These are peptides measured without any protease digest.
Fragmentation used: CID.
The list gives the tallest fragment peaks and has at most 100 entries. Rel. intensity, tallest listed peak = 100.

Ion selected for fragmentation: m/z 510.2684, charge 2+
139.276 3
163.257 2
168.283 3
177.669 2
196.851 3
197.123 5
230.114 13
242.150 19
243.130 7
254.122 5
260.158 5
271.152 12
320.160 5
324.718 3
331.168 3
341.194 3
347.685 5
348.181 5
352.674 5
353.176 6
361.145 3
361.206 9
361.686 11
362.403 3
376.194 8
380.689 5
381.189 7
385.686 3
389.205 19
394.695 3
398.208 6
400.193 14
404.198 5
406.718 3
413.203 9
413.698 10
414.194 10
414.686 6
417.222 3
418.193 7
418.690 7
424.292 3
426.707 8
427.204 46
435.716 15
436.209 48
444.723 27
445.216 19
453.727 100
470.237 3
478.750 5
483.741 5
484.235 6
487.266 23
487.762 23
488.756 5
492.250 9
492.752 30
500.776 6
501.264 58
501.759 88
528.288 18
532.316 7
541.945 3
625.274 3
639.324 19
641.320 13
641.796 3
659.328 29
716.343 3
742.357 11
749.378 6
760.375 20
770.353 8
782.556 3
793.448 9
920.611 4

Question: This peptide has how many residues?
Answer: Residues: 8.

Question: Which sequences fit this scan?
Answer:
- NREKMTQI (99%)

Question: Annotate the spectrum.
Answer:
- 230.11: TQ internal
- 242.15: y2-H2O
- 243.13: y2-NH3
- 254.12: b2-NH3
- 260.16: y2
- 271.15: b2
- 361.21: y3
- 380.69: b6++
- 400.19: b3
- 435.72: b7-H2O++
- 436.21: b7-NH3++
- 444.72: b7++
- 492.25: y4
- 501.26: precursor-H2O++
- 501.76: precursor-NH3++
- 528.29: b4
- 641.32: b5-H2O
- 659.33: b5
- 742.36: b6-H2O
- 749.38: y6
- 760.38: b6

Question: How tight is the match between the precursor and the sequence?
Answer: Referenced to the computed m/z of 510.2688, the error is -0.7 ppm.

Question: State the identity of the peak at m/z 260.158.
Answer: m/z 260.158 is assigned as y2, that is, the last 2 residues (QI), charge 1+.

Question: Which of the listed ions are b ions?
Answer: b2, b3, b4, b5, b6 and b7.